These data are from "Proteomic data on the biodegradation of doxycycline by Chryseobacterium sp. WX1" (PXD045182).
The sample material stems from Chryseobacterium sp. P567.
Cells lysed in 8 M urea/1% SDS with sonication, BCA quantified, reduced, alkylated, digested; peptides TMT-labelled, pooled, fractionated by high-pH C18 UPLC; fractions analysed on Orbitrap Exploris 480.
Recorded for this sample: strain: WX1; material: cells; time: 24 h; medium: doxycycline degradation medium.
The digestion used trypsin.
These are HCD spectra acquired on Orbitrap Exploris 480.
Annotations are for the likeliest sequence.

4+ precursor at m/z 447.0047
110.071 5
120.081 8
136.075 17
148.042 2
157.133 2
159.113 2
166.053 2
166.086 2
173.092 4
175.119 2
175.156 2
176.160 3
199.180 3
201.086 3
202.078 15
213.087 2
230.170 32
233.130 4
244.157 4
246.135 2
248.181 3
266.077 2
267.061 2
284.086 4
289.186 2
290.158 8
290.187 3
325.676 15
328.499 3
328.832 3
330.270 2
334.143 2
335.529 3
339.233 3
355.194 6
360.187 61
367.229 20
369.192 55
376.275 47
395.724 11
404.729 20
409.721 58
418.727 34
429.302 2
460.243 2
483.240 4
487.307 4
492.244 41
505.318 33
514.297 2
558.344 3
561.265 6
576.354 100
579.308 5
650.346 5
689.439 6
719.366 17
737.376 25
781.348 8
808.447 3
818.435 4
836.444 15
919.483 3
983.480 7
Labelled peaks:
ion	m/z
y1 +K[TMT6plex]	376.275
y2 +E	505.318
y3 +A	576.354
y4 +I	689.439
b1 +[TMT6plex]-H	367.229
b3 +PD	579.308
b3++	290.158
b4 +A	650.346
b4++	325.676
b5 +S	737.376
b5++	369.192
b6 +V	836.444
b6++	418.727
b7 +M[Oxidation]	983.480
b7++	492.244
y2-H2O	487.307
y2-H2O++	244.157
y3-H2O	558.344
b5-H2O	719.366
b5-H2O++	360.187
b6-H2O	818.435
b6-H2O++	409.721
b7-CH4SO	919.483
b7-H2O++	483.240
a1	339.233
a6	808.447
internal AE-CO	173.092
internal AE	201.086
internal PD	213.087
internal SVM[Oxidation]	334.143
imm H	110.071
cleaved tag	230.170
Best candidate: [TMT6plex]-HPDASVM[Oxidation]LIAEK[TMT6plex] (99%)
Modifications: a TMT 6/10/11-plex tag on the N-terminus, oxidation on M7 and a TMT 6/10/11-plex tag on K12; Chemical formula: C73[13C]8H135N17[15N]2O23S; Theoretical neutral mass: 1783.9908 Da; Precursor mass error: -0.6 ppm; Share of listed intensity explained: 81%; Bond coverage: 10 of 11; Neutral mass: 1783.990 Da; Residues the ladder does not order: P2-D3